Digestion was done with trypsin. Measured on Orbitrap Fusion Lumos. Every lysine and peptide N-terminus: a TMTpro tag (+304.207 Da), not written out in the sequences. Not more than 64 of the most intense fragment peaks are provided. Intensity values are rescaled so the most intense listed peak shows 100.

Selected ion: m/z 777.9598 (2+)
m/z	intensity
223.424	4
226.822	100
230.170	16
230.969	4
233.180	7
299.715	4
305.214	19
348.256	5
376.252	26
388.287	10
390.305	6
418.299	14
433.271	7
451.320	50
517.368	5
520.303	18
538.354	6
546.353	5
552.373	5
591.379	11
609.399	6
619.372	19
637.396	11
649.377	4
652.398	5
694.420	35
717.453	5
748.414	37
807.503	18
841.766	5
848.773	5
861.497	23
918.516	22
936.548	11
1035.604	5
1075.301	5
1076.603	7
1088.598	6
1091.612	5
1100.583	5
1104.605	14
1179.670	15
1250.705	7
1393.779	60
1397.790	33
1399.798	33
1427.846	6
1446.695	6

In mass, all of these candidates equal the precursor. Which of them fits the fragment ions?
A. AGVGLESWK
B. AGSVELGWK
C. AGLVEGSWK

B. Looking at matched b and y ions, we get 7 for A, 15 for B and 8 for C.

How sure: high, 99%
Annotation: 305.21 cleaved tag, 348.26 a1, 376.25 b1, 433.27 b2, 451.32 y1, 520.30 b3, 591.38 a4, 619.37 b4, 637.40 y2, 694.42 y3, 748.41 b5, 807.50 y4, 861.50 b6, 918.52 b7, 936.55 y5, 1035.60 y6, 1076.60 a8, 1104.61 b8, 1179.67 y8